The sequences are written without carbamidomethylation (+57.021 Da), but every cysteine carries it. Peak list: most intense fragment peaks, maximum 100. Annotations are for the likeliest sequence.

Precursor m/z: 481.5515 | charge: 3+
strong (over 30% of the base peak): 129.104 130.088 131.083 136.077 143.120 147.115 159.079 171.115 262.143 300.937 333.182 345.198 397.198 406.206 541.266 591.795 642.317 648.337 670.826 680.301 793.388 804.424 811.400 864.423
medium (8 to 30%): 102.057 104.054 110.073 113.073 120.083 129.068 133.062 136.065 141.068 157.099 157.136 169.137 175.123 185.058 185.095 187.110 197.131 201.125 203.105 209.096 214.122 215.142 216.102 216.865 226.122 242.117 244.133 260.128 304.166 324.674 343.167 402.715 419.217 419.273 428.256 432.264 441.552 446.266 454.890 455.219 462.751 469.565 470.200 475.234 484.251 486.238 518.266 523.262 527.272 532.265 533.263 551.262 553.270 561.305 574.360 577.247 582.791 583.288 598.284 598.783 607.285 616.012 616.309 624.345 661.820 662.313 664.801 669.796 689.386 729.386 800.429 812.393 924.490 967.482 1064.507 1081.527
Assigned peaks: [(175.123, "y(1) +R"), (304.166, "y(2) +E"), (432.264, "y(3) +K"), (561.305, "y(4) +E"), (648.337, "y(5) +S"), (324.674, "y(5)++"), (811.400, "y(6) +Y"), (406.206, "y(6)++"), (924.490, "y(7) +L"), (462.751, "y(7)++"), (527.272, "y(8)++ +E"), (607.285, "y(9)++ +C"), (664.801, "y(10)++ +D"), (793.388, "y(6)-H2O"), (397.198, "y(6)-H2O++"), (518.266, "y(8)-H2O++"), (598.284, "y(9)-H2O++"), (598.783, "y(9)-NH3++"), (102.057, "imm. E"), (136.077, "imm. Y")]
Proposed peptide: NDCELYSEKER
Confidence: 99%
Molecular formula: C58H91N17O24S; Precursor mass error: +12.7 ppm; Intensity explained: 22%; Bonds covered: 10 of 10; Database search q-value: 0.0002; From protein: Chromosome partition protein Smc (smc, A0AAW8R7D9); Position in protein: 734-744
Apparently also in the isolation window: TGTTNYDDKIADK/3 at m/z 481.24, with y(1) 147.115, b(2) 159.079, b(3) 260.128, y(2) 262.143, y(3) 333.182, y(4) 446.266, y(5) 574.360, y(7) 804.424, y(8) 967.482, y(9) 1081.527

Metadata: The sample: material: bacterial cells; medium: meat simulation medium; time: exponential growth phase. The proteins underwent trypsin digestion. MS2 spectra: HCD, acquired on Q Exactive HF-X.